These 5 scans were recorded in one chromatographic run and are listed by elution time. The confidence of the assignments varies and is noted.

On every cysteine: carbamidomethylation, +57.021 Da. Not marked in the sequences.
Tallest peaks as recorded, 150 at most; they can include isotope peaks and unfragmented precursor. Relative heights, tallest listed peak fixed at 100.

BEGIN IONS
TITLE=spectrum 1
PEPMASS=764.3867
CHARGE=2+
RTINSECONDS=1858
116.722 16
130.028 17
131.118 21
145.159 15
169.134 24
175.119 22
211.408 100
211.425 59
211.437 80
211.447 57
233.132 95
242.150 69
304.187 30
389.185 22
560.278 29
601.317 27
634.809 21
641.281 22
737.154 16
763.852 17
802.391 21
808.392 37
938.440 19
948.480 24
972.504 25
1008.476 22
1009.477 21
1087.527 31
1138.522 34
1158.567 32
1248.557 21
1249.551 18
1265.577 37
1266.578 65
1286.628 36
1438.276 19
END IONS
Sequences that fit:
#1 IQQAN[Deamidated]GLSNPDEIK (good, 90%)
PTMs: deamidation on N5; Matched intensity: 22%; Species: Synechocystis sp.; Neutral mass: 1526.759 Da; Order not shown by the fragments: I1-Q2, G6-L7, S8-N9, P10-K14
Fragment assignments:
242.150: b2
601.317: y5
634.809: y12-H2O(2+)
802.391: y7
972.504: y9
1087.527: y10
1158.567: y11
1286.628: y12

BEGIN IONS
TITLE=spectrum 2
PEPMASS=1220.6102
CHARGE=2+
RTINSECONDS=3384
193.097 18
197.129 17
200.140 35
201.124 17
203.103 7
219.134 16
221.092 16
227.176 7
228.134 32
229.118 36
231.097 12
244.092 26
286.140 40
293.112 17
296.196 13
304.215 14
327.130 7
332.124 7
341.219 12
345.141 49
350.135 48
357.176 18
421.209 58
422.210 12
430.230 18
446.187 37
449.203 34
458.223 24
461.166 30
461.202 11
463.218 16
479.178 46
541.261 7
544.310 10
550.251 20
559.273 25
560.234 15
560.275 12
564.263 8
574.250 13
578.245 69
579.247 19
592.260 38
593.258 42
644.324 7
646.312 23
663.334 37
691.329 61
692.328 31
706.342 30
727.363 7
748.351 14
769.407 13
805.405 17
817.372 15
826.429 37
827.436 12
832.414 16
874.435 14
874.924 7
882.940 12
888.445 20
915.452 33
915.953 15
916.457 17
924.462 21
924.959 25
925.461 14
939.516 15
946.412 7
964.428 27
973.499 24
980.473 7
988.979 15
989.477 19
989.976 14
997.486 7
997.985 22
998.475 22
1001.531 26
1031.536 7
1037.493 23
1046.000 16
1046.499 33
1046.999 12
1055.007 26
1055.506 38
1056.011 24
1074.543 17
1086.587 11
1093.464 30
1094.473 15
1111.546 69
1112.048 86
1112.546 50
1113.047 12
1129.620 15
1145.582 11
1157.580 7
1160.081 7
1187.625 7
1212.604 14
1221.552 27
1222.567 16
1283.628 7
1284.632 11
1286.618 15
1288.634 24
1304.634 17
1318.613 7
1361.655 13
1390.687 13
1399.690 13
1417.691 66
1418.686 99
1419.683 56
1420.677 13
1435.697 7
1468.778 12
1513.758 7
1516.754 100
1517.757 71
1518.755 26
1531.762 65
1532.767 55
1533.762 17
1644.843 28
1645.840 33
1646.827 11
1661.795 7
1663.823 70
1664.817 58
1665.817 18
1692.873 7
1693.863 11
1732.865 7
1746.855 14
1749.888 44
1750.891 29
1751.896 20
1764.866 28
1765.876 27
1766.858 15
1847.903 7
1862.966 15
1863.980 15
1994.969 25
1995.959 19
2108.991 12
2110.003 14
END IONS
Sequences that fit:
#1 VEGYEIGSEEKPVVFTTENILS (firm, 99%)
PTMs: none; Matched intensity: 68%; Species: Synechocystis sp.; Neutral mass: 2439.206 Da; Peptide ends: one end was not made by the enzyme; Order not shown by the fragments: V1-E2, S8-E9, K11-P12, T17-E18, L21-S22
Fragment assignments:
193.097: int. GY-CO
197.129: int. PV
200.140: int. NI-CO
201.124: a2
203.103: int. TT
219.134: y2
221.092: int. GY
227.176: int. IL
228.134: int. NI
229.118: b2
231.097: int. TE
244.092: int. EN
286.140: b3
293.112: int. YE
296.196: int. PVV
327.130: int. TEN-H2O
332.124: int. EGY-H2O
341.219: int. NIL
345.141: int. TEN
350.135: int. EGY
357.176: int. ENI
421.209: a4
422.210: a4 iso1
446.187: int. TTEN
449.203: b4
458.223: int. TENI
463.218: int. GYEI
479.178: int. EGYE
544.310: int. PVVFT
550.251: a5
560.234: b5-H2O
578.245: b5
579.247: b5 iso1
663.334: a6
691.329: b6
692.328: b6 iso1
748.351: b7
817.372: b8-H2O
832.414: b15(2+)
882.940: b16(2+)
924.462: y8
925.461: y8 iso1
946.412: b9-H2O
964.428: b9
988.979: b18-H2O(2+)
989.477: b18-H2O(2+) iso1
989.976: b18-H2O(2+) iso2
997.985: b18(2+)
1046.000: b19-H2O(2+)
1046.499: b19-NH3(2+)
1046.999: b19-NH3(2+) iso1
1055.007: b19(2+)
1055.506: b19(2+) iso1
1056.011: b19(2+) iso2
1093.464: b10
1094.473: b10 iso1
1111.546: b20(2+)
1112.048: b20(2+) iso1
1112.546: b20(2+) iso2
1113.047: b20(2+) iso3
1318.613: b12
1417.691: b13
1418.686: b13 iso1
1419.683: b13 iso2
1420.677: b13 iso3
1516.754: b14
1517.757: b14 iso1
1518.755: b14 iso2
1663.823: b15
1664.817: b15 iso1
1665.817: b15 iso2
1692.873: y15
1693.863: y15 iso1
1732.865: y16-NH3
1746.855: b16-H2O
1749.888: y16
1750.891: y16 iso1
1751.896: y16 iso2
1764.866: b16
1765.876: b16 iso1
1847.903: b17-H2O
1862.966: y17
1863.980: y17 iso1
1994.969: b18
1995.959: b18 iso1
2108.991: b19
2110.003: b19 iso1

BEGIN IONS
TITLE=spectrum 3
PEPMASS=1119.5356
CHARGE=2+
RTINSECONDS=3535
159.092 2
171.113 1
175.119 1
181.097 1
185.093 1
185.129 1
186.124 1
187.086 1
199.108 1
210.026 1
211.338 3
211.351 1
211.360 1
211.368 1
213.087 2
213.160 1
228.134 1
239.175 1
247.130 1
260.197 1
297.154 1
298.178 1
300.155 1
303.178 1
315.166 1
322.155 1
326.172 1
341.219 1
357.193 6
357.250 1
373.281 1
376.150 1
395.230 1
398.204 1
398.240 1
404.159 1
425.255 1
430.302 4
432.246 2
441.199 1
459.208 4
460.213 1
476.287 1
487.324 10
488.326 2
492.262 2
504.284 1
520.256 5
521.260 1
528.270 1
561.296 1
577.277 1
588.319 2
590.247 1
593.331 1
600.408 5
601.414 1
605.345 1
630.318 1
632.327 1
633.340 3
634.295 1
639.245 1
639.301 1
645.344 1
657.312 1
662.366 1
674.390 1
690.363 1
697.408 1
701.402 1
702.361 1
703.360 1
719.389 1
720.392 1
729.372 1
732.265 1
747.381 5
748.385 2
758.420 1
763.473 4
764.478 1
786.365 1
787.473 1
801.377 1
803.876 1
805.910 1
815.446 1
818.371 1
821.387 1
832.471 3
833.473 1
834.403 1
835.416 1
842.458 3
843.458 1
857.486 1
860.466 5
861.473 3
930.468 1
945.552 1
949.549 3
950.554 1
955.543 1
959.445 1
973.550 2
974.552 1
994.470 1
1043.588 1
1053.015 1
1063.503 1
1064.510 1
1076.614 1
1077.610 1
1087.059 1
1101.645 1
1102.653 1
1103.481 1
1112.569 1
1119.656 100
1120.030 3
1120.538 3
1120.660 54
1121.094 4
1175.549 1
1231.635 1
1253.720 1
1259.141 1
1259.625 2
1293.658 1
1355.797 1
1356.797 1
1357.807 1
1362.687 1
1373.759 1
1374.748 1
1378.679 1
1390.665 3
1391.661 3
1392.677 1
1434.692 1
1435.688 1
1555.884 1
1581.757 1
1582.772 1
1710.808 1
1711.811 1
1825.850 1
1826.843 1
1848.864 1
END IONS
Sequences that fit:
#1 TPTLDEFGSNLTQMAAEGKLD (good, 90%)
PTMs: none; Matched intensity: 4%; Species: Synechocystis sp.; Neutral mass: 2237.057 Da; Peptide ends: one end was not made by the enzyme; Order not shown by the fragments: T1-P2, G8-L11, T12-Q13, M14-A15, G18-K19
Fragment assignments:
171.113: a2
181.097: b2-H2O
199.108: b2
247.130: y2
300.155: b3
395.230: b4-H2O
432.246: y4
528.270: b5
561.296: y5
632.327: y6
639.301: b6-H2O
657.312: b6
786.365: b7-H2O
834.403: y8
1053.015: b20(2+)
1063.503: y10
1064.510: y10 iso1
1175.549: b11
1434.692: y14
1435.688: y14 iso1
1581.757: y15
1582.772: y15 iso1
1710.808: y16
1711.811: y16 iso1
1825.850: y17
1826.843: y17 iso1

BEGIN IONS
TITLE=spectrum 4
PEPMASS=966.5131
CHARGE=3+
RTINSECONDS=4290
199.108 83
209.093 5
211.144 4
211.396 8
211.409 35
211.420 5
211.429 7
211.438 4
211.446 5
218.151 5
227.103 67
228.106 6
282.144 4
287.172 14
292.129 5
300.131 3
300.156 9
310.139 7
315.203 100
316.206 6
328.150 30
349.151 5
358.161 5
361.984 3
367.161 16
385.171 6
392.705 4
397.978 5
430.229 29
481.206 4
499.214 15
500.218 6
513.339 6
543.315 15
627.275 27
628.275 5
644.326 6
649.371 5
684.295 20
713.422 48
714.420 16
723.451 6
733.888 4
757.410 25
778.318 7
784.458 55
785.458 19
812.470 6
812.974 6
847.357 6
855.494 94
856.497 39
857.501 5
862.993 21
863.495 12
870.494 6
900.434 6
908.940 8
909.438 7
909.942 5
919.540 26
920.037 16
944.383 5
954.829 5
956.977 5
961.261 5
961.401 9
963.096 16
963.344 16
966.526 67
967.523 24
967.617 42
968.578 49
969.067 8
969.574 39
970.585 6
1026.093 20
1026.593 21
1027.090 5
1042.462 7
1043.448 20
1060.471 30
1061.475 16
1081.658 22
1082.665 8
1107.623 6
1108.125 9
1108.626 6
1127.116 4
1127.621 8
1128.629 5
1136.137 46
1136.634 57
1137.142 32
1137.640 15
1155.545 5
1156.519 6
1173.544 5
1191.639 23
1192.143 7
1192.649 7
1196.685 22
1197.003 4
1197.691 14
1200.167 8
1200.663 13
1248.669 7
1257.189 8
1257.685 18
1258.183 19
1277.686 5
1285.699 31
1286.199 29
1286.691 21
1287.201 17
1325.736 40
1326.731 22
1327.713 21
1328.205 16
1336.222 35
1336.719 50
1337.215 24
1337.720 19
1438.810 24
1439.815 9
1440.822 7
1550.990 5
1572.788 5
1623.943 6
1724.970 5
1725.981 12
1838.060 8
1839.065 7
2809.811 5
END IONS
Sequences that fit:
#1 [Delta:H(2)C(2)]-EATGNQGYNVITGKIEDLIAAGIIDPAK (fair, 70%)
Neutral mass: 2896.517 Da
Fragment assignments:
199.108: a2
209.093: b2-H2O
218.151: y2
227.103: b2
228.106: b2 iso1
287.172: int. TGK
300.131: int. GNQ
300.156: a3
310.139: b3-H2O
315.203: y3
316.206: y3 iso1
328.150: b3
349.151: int. QGY
358.161: int. IED
367.161: b4-H2O
385.171: b4
430.229: y4
481.206: b5-H2O
499.214: b5
500.218: b5 iso1
543.315: y5
627.275: b6
628.275: b6 iso1
684.295: b7
713.422: y7
714.420: y7 iso1
784.458: y8
785.458: y8 iso1
812.470: y16(2+)
812.974: y16(2+) iso1
847.357: b8
855.494: y9
856.497: y9 iso1
857.501: y9 iso2
862.993: y17(2+)
863.495: y17(2+) iso1
900.434: b17-NH3(2+)
908.940: b17(2+)
909.438: b17(2+) iso1
909.942: b17(2+) iso2
919.540: y18(2+)
920.037: y18(2+) iso1
944.383: b9-NH3
956.977: b18-NH3(2+)
961.401: b9
968.578: y10
969.067: y19(2+)
969.574: y10 iso1
970.585: y10 iso2
1026.093: y20(2+)
1026.593: y20(2+) iso1
1027.090: y20(2+) iso2
1042.462: b10-H2O
1043.448: b10-NH3
1060.471: b10
1061.475: b10 iso1
1081.658: y11
1082.665: y11 iso1
1107.623: y21(2+)
1108.125: y21(2+) iso1
1108.626: y21(2+) iso2
1127.116: y22-H2O(2+)
1127.621: y22-NH3(2+)
1136.137: y22(2+)
1136.634: y22(2+) iso1
1137.142: y22(2+) iso2
1137.640: y22(2+) iso3
1155.545: b11-H2O
1156.519: b11-NH3
1173.544: b11
1191.639: y23-NH3(2+)
1192.143: y23-NH3(2+) iso1
1192.649: y23-NH3(2+) iso2
1196.685: y12
1197.691: y12 iso1
1200.167: y23(2+)
1200.663: y23(2+) iso1
1248.669: y24-NH3(2+)
1257.189: y24(2+)
1257.685: y24(2+) iso1
1258.183: y24(2+) iso2
1285.699: y25(2+)
1286.199: y25(2+) iso1
1286.691: y25(2+) iso2
1287.201: y25(2+) iso3
1325.736: y13
1326.731: y13 iso1
1327.713: y26-NH3(2+)
1328.205: y26-NH3(2+) iso1
1336.222: y26(2+)
1336.719: y26(2+) iso1
1337.215: y26(2+) iso2
1337.720: y26(2+) iso3
1438.810: y14
1439.815: y14 iso1
1440.822: y14 iso2
1572.788: b15
1623.943: y16
1724.970: y17
1838.060: y18
1839.065: y18 iso1

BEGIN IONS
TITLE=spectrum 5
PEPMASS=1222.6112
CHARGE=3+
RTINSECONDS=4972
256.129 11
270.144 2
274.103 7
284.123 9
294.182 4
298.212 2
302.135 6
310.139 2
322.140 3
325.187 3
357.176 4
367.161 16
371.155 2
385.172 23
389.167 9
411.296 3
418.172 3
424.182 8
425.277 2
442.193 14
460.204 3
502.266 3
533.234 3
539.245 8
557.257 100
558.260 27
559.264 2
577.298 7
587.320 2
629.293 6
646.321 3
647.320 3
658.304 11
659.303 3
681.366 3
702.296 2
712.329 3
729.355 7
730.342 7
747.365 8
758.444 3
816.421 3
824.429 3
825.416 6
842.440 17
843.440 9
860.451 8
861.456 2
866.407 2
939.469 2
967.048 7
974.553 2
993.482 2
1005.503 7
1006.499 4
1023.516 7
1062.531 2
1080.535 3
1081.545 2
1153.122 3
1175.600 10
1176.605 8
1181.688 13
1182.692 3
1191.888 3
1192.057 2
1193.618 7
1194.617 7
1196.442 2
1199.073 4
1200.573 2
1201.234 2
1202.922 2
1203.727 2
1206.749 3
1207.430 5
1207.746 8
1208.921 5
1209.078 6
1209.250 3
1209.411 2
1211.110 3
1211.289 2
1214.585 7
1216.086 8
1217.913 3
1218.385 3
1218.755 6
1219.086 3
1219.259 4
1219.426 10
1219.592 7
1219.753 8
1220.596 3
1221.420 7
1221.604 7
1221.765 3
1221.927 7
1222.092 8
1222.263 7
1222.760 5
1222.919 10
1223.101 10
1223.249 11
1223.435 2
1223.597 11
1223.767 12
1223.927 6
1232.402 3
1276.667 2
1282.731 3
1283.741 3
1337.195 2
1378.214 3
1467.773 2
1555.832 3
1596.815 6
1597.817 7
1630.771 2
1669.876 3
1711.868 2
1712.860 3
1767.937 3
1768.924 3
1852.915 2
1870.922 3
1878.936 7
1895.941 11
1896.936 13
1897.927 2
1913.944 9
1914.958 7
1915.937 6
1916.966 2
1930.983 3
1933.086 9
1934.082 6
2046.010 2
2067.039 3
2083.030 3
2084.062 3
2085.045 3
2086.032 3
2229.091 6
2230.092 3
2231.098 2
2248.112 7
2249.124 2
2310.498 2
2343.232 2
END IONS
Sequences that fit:
#1 GYTNPITIYGLPFATLGTLLDHTSLEDTTPASEGP isolated at M+3 (good, 90%)
PTMs: none; Matched intensity: 44%; Species: Synechocystis sp.; Neutral mass: 3664.812 Da (M+3 peak); Order not shown by the fragments: G1-T3, N4-P5, P12-T28, E33-P35
Fragment assignments:
256.129: int. PAS
270.144: int. TPA
274.103: int. SEG
284.123: y3-H2O
302.135: y3
322.140: b3
325.187: int. NPI
357.176: int. TPAS
371.155: y4-H2O
385.172: int. PASE
389.167: y4
418.172: b4-H2O
425.277: int. PITI
442.193: y5-H2O
460.204: y5
533.234: b5
539.245: y6-H2O
557.257: y6
558.260: y6 iso1
559.264: y6 iso2
587.320: int. PFATLG
629.293: b6-NH3
646.321: b6
647.320: b6 iso1
658.304: y7
659.303: y7 iso1
729.355: b7-H2O
730.342: b7-NH3
747.365: b7
842.440: b8-H2O
843.440: b8-H2O iso1
860.451: b8
861.456: b8 iso1
1005.503: b9-H2O
1006.499: b9-H2O iso1
1023.516: b9
1062.531: b10-H2O
1080.535: b10
1081.545: b10 iso1
1175.600: b11-H2O
1176.605: b11-H2O iso1
1193.618: b11
1194.617: b11 iso1
1221.604: precursor(3+)
1712.860: y33-H2O(2+)

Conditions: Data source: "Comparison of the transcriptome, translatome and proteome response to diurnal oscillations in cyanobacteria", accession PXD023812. The sample material stems from Synechocystis sp. PCC 6803 substr. GT-I. The study asks why oscillating transcription under day-night cycles does not translate into oscillating protein levels in cyanobacteria. Synechocystis sp. PCC 6803 was grown in a turbidostat photobioreactor under an artificial sinusoidal day-night light regime and sampled at five diurnal time points in duplicate. The runs are the shotgun proteomics layer of a transcriptome, translatome and proteome comparison. The sample: strain: PCC 6803 substrain GT-I; material: cells; medium: BG-11; setting: turbidostat photobioreactor, artificial day-night light regime, 7% CO2. Cleavage enzyme: trypsin. Which instrument and fragmentation? Q Exactive HF and HCD.